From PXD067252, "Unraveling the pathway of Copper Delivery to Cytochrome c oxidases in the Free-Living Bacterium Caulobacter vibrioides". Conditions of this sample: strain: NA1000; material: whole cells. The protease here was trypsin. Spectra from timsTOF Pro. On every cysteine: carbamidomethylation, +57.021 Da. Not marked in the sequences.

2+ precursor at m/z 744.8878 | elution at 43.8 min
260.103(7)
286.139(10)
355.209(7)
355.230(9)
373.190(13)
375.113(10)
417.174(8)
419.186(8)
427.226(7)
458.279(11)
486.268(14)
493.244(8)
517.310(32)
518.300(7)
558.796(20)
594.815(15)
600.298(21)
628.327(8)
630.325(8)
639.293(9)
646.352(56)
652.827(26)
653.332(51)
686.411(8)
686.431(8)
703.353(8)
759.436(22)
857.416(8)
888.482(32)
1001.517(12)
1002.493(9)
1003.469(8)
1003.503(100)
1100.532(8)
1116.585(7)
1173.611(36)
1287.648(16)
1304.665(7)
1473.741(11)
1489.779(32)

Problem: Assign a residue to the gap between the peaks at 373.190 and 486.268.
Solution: The peaks are 113.078 apart, matching leucine or isoleucine (L/I) with residue mass 113.084.

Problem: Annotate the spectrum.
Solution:
mz,ion
517.310,y4
646.352,y5 +E
759.436,y6 +L
888.482,y7 +E
1003.503,y8 +D
1116.585,y9 +L
558.796,y9++
1173.611,y10 +G
1304.665,y11 +M
652.827,y11++
373.190,b4
486.268,b5 +L
1100.532,b10
493.244,y8-H2O++
458.279,a5
286.139,internal GLD

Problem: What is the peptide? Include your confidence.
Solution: {"LAMGLDELEQLTR": "99%"}

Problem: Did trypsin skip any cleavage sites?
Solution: No missed sites.

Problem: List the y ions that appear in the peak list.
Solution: y4, y5, y6, y7, y8, y9, y10 and y11.

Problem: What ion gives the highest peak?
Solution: m/z 1003.503 corresponds to y8, i.e. the last 8 residues (DELEQLTR), charge 1+.